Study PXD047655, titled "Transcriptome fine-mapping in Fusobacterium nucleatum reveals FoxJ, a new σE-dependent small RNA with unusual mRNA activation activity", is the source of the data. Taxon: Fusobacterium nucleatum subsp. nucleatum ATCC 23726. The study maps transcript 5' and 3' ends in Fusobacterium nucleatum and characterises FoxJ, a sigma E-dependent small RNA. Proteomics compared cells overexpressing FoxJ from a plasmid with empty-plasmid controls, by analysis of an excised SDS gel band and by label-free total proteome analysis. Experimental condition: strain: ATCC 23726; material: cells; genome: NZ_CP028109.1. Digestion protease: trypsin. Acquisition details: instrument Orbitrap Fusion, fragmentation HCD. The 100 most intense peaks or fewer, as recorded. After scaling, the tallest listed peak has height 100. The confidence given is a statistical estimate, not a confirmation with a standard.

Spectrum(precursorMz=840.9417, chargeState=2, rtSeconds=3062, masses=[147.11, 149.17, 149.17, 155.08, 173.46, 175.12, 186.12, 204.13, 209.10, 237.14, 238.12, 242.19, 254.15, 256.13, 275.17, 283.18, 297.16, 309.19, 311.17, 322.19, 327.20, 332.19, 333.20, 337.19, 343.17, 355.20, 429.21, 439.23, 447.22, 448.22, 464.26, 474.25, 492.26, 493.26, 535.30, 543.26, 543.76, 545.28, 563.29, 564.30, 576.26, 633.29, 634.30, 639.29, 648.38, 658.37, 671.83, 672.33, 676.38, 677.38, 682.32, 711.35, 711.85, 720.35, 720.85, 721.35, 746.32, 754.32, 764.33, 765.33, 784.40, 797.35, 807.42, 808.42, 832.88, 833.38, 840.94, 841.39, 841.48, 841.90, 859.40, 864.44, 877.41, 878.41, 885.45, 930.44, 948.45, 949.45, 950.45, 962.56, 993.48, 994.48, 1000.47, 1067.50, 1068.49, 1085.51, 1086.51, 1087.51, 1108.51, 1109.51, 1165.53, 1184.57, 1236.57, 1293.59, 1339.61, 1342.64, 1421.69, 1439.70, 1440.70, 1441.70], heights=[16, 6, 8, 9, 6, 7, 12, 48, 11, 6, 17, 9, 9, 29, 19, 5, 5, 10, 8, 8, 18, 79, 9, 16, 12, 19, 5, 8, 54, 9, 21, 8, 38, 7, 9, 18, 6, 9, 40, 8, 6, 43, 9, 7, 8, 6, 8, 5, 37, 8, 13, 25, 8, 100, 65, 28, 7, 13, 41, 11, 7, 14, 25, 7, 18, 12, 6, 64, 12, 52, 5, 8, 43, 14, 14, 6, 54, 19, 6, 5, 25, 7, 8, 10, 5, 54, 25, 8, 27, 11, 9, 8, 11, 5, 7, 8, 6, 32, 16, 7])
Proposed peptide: LKPGTVHALMGEN[+0.9840]GAGK, 0.99
Monoisotopic mass: 1679.8665 Da
Intensity explained: 66%
Bonds covered: 15 of 16
Protein match: Galactose/methyl galactoside import ATP-binding protein MglA (mglA, Q8REE1)
Location: 30-46
Neutral mass: 1679.869 Da
Order not fixed by the main ion series: G4-T5
Peak identities: 147.11 y1+ | 204.13 y2+ | 275.17 y3+ | 332.19 y4+ | 447.22 y5+ | 576.26 y6+ | 633.29 y7+ | 764.33 y8+ | 877.41 y9+ | 948.45 y10+ | 1085.51 y11+ | 543.26 y11++ | 1184.57 y12+ | 1342.64 y14+ | 671.83 y14++ | 1439.70 y15+ | 720.35 y15++ | 784.40 y16++ | 242.19 b2+ | 186.12 y2-H2O+ | 746.32 y8-H2O+ | 859.40 y9-H2O+ | 930.44 y10-H2O+ | 1067.50 y11-H2O+ | 1421.69 y15-H2O+ | 711.35 y15-H2O++ | 840.94 prec++ | 155.08 int PG | 209.10 int HA | 237.14 int VH | 238.12 int PGT-H2O | 256.13 int PGT | 283.18 int KPG | 322.19 int HAL | 355.20 int PGTV | 492.26 int PGTVH | 563.29 int PGTVHA | 333.20 y4+ iso1 | 448.22 y5+ iso1 | 493.26 int PGTVH iso1 | 543.76 y11++ iso1 | 564.30 int PGTVHA iso1 | 672.33 y14++ iso1 | 711.85 y15-H2O++ iso1 | 720.85 y15++ iso1 | 721.35 y15++ iso2 | 765.33 y8+ iso1 | 878.41 y9+ iso1 | 949.45 y10+ iso1 | 950.45 y10+ iso2 | 1068.49 y11-H2O+ iso1 | 1086.51 y11+ iso1 | 1087.51 y11+ iso2 | 1440.70 y15+ iso1 | 1441.70 y15+ iso2